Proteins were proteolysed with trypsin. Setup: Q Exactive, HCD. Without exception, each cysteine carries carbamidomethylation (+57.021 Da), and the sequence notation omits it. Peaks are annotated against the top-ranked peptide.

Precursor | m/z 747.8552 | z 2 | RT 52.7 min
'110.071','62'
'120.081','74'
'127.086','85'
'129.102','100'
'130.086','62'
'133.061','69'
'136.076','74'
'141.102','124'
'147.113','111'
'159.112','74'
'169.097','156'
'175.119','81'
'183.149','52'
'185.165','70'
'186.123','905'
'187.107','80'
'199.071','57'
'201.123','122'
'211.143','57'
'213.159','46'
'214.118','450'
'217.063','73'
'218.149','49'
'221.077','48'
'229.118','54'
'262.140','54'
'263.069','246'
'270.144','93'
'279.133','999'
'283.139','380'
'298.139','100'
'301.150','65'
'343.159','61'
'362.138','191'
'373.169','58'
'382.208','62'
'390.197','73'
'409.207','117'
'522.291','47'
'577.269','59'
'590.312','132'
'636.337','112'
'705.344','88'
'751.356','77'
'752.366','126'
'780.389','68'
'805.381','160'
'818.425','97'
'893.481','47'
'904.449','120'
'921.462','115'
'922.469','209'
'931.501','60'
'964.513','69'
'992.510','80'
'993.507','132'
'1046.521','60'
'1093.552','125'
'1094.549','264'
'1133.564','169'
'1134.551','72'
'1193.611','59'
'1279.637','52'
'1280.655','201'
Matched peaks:
129.10 y1-H2O
130.09 y1-NH3
147.11 y1
199.07 b2-CH4SO
263.07 b2
298.14 b3-CH4SO
362.14 b3
373.17 y3-NH3
390.20 y3
590.31 y5
705.34 y6
818.43 y7
931.50 y8
1046.52 y9
1133.56 y10
Assignment: M[Oxidation]DVSDLLDSLNEK (0.99)
Monoisotopic mass: 1493.6919 Da
Matched intensity: 19%
Bonds covered: 9 of 12
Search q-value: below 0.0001
Observed mass: 1493.696 Da
Order not fixed by the main ion series: M1-D2, S9-L10, N11-E12